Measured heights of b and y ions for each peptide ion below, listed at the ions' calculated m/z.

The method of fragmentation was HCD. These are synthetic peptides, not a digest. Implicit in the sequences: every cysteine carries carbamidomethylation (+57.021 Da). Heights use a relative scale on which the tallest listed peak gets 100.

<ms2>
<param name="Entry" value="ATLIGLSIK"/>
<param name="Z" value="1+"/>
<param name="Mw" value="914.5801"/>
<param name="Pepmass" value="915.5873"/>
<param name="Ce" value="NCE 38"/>
<masses>743.503 656.398 630.419 569.366 517.334 460.313 456.282 399.260 347.229 286.176 260.197 173.092 147.113</masses>
<heights>9 6 28 6 88 34 38 16 100 59 47 44 88</heights>
<ann>"y(7)+" "b(7)+" "y(6)+" "b(6)+" "y(5)+" "y(4)+" "b(5)+" "b(4)+" "y(3)+" "b(3)+" "y(2)+" "b(2)+" "y(1)+"</ann>
</ms2>

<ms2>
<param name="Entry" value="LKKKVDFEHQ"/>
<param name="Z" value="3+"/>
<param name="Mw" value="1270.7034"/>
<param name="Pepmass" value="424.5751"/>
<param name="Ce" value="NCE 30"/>
<masses>1030.532 988.583 902.437 774.342 712.472 675.273 597.445 579.817 563.324 560.246 515.769 498.376 494.795 451.722 430.274 413.178 370.281 356.739 299.226 284.135 280.627 249.692 242.186 147.076</masses>
<heights>6 6 29 30 2 32 2 86 38 31 100 3 9 17 3 10 3 22 11 45 2 4 15 86</heights>
<ann>"y(8)+" "b(8)+" "y(7)+" "y(6)+" "b(6)+" "y(5)+" "b(5)+" "y(9)++" "b(9)++" "y(4)+" "y(8)++" "b(4)+" "b(8)++" "y(7)++" "b(7)++" "y(3)+" "b(3)+" "b(6)++" "b(5)++" "y(2)+" "y(4)++" "b(4)++" "b(2)+" "y(1)+"</ann>
</ms2>

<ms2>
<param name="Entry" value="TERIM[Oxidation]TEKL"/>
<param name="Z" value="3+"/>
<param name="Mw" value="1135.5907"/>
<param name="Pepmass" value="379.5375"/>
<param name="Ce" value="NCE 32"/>
<masses>877.408 748.366 647.318 637.323 518.279 503.255 500.283 490.287 453.758 389.239 387.199 324.163 260.197 250.645 245.647 231.098 194.103 132.102</masses>
<heights>4 40 83 8 52 6 50 39 26 25 63 7 100 3 3 29 10 75</heights>
<ann>"b(7)+" "b(6)+" "b(5)+" "y(5)+" "y(8)++" "b(8)++" "b(4)+" "y(4)+" "y(7)++" "y(3)+" "b(3)+" "b(5)++" "y(2)+" "b(4)++" "y(4)++" "b(2)+" "b(3)++" "y(1)+"</ann>
</ms2>

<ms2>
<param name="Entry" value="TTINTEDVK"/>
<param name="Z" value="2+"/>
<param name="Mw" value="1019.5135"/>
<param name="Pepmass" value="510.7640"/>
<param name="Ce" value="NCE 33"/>
<masses>919.473 818.425 705.341 591.298 490.251 460.240 430.230 409.716 361.208 246.181 203.103 147.113</masses>
<heights>13 100 96 29 9 2 2 4 13 42 61 19</heights>
<ann>"y(8)+" "y(7)+" "y(6)+" "y(5)+" "y(4)+" "y(8)++" "b(4)+" "y(7)++" "y(3)+" "y(2)+" "b(2)+" "y(1)+"</ann>
</ms2>

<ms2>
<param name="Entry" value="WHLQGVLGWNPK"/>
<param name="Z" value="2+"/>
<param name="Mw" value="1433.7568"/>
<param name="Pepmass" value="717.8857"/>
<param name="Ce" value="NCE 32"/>
<masses>1248.685 1191.606 1111.626 1077.563 998.542 891.484 870.483 834.462 813.462 721.378 714.393 624.846 622.310 601.309 596.307 565.288 544.288 437.230 361.193 358.208 324.146 244.166 147.113</masses>
<heights>2 8 54 3 24 6 23 5 3 8 13 36 3 15 1 6 4 34 2 14 100 40 10</heights>
<ann>"y(11)+" "b(10)+" "y(10)+" "b(9)+" "y(9)+" "b(8)+" "y(8)+" "b(7)+" "y(7)+" "b(6)+" "y(6)+" "y(11)++" "b(5)+" "y(5)+" "b(10)++" "b(4)+" "y(4)+" "b(3)+" "b(6)++" "y(3)+" "b(2)+" "y(2)+" "y(1)+"</ann>
</ms2>

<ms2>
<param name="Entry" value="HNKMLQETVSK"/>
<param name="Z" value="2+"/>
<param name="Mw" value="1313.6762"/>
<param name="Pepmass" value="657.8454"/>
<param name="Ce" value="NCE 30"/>
<masses>1177.625 1168.578 1081.546 1063.582 982.477 935.487 881.430 804.446 752.387 691.362 624.329 589.316 584.793 563.304 541.277 511.245 491.742 434.261 380.204 333.213 252.109 234.145 147.113</masses>
<heights>56 7 27 87 7 54 13 26 5 19 7 64 15 13 14 6 16 22 17 13 100 72 20</heights>
<ann>"y(10)+" "b(10)+" "b(9)+" "y(9)+" "b(8)+" "y(8)+" "b(7)+" "y(7)+" "b(6)+" "y(6)+" "b(5)+" "y(10)++" "b(10)++" "y(5)+" "b(9)++" "b(4)+" "b(8)++" "y(4)+" "b(3)+" "y(3)+" "b(2)+" "y(2)+" "y(1)+"</ann>
</ms2>

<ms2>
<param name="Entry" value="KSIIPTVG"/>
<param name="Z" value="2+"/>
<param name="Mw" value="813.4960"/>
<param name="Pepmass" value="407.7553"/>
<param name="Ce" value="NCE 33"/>
<masses>640.403 539.355 442.302 373.208 329.218 320.705 276.155 270.181 216.134 175.108</masses>
<heights>51 7 100 18 22 2 4 3 7 42</heights>
<ann>"b(6)+" "b(5)+" "b(4)+" "y(4)+" "b(3)+" "b(6)++" "y(3)+" "b(5)++" "b(2)+" "y(2)+"</ann>
</ms2>

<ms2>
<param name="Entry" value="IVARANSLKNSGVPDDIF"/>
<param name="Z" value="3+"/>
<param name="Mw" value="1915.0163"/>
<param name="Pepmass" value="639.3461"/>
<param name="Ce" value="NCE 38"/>
<masses>1310.754 1211.686 1154.664 1067.632 953.589 825.494 819.434 761.920 712.410 655.881 625.378 606.277 577.836 534.320 511.335 477.298 440.298 356.709 284.197 279.170 213.160 166.086</masses>
<heights>11 5 2 8 23 56 13 2 23 10 16 2 7 12 6 3 10 2 2 9 15 100</heights>
<ann>"b(13)+" "b(12)+" "b(11)+" "b(10)+" "b(9)+" "b(8)+" "b(16)++" "b(15)++" "b(7)+" "b(13)++" "b(6)+" "y(5)+" "b(11)++" "b(10)++" "b(5)+" "b(9)++" "b(4)+" "b(7)++" "b(3)+" "y(2)+" "b(2)+" "y(1)+"</ann>
</ms2>

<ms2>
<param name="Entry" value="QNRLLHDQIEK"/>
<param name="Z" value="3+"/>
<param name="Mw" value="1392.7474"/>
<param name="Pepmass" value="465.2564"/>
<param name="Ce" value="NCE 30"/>
<masses>877.464 769.384 762.437 633.352 632.325 625.378 624.328 559.807 517.298 512.294 503.265 441.738 439.236 399.210 389.239 385.196 381.722 313.193 276.155 256.651 147.113</masses>
<heights>10 23 8 27 39 38 28 19 11 18 100 2 38 12 8 33 13 1 13 7 41</heights>
<ann>"b(7)+" "y(6)+" "b(6)+" "y(10)++" "y(5)+" "b(5)+" "b(10)++" "b(9)++" "y(4)+" "b(4)+" "b(8)++" "y(7)++" "b(7)++" "b(3)+" "y(3)+" "y(6)++" "b(6)++" "b(5)++" "y(2)+" "b(4)++" "y(1)+"</ann>
</ms2>

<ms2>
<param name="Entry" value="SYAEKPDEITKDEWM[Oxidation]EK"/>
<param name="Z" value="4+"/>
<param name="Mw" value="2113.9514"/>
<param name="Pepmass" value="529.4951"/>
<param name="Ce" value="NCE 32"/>
<masses>1195.566 1082.482 981.435 897.417 853.340 832.895 791.357 768.848 738.313 720.322 689.330 676.647 662.808 622.293 609.270 598.614 598.287 555.599 541.745 517.245 512.901 491.221 423.191 322.140 276.155 251.103 147.113</masses>
<heights>2 11 7 2 21 22 2 100 10 10 1 8 12 94 10 4 6 25 14 2 4 10 6 3 7 39 22</heights>
<ann>"y(9)+" "y(8)+" "y(7)+" "y(14)++" "y(6)+" "y(13)++" "b(7)+" "y(12)++" "y(5)+" "y(11)++" "b(12)++" "y(16)+++" "y(10)++" "y(15)+++" "y(4)+" "y(14)+++" "y(9)++" "y(13)+++" "y(8)++" "b(9)++" "y(12)+++" "y(7)++" "y(3)+" "b(3)+" "y(2)+" "b(2)+" "y(1)+"</ann>
</ms2>